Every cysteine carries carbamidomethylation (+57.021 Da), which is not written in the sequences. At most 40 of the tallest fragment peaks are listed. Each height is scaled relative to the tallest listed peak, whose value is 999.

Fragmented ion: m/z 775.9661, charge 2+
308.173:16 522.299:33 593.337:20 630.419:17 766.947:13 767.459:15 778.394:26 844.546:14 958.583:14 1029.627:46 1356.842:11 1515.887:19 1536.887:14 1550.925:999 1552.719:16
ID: GHLK[hydroxyisobutyryl]ANTIGISLIK
Confidence in the match: toss-up
Ion assignments: {"308.173": "b3", "522.299": "b4", "593.337": "b5", "630.419": "y6", "766.947": "prec-H2O²⁺", "767.459": "prec-NH3²⁺", "844.546": "y8", "958.583": "y9", "1029.627": "y10", "1356.842": "y12", "1550.925": "prec"}

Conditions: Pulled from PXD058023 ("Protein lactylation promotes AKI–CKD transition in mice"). The sample comes from Mus musculus. Proteolysis: trypsin. Tandem mass spectra were obtained on timsTOF Pro. Fragment m/z values are singly charged equivalents where a charge could be assigned, and as recorded otherwise.